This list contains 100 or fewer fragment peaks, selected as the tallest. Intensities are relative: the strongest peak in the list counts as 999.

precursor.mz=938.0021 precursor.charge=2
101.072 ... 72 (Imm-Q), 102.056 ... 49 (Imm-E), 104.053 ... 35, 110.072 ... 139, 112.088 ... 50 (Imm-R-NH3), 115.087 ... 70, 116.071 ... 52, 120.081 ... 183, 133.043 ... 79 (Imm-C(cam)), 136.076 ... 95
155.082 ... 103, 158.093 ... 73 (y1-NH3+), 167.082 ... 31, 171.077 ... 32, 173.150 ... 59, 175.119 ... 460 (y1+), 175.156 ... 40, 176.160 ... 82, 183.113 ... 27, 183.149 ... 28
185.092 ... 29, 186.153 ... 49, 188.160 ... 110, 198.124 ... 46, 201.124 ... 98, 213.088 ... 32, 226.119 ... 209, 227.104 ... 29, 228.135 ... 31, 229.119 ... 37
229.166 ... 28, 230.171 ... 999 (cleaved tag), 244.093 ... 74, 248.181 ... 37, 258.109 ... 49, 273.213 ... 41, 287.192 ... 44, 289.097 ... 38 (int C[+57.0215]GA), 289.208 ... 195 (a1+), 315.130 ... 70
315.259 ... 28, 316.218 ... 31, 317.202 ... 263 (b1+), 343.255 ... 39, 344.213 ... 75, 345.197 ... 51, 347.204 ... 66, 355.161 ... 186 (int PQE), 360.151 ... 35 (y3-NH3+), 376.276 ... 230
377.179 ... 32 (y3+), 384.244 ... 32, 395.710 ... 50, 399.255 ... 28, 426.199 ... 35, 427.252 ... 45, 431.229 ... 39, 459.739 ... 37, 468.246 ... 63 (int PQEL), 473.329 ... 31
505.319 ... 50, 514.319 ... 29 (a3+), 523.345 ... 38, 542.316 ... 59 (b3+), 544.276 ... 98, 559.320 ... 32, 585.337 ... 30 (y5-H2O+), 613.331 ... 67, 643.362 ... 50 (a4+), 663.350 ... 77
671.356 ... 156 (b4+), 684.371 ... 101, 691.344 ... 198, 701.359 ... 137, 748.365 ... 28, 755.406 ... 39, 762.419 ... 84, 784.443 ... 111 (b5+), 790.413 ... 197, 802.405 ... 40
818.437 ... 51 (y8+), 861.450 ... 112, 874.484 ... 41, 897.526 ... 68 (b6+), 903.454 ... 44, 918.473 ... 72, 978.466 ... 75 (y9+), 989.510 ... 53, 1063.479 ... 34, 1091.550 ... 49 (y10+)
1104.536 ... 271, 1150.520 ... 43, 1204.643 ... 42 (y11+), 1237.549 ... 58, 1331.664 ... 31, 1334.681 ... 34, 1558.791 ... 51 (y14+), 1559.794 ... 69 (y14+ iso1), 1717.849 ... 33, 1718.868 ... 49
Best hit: [+229.1629]-SPQELLC[+57.0215]GASLISDR
Confidence in the match: near certain, 99%
Modifications: a TMT 6/10/11-plex tag on the N-terminus and carbamidomethylation on C7; Calculated mass: 1873.9771 Da; Mass error: +6.7 ppm; Backbone bonds with an ion: 8 of 14; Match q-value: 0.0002; Stretches of unproven order: P2-Q3, G8-I12, S13-D14

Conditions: Organism(s): Mus musculus. Experimental condition: material: skeletal muscle. Enzymatic digestion was performed using trypsin. The mass spectrometer was Q Exactive HF.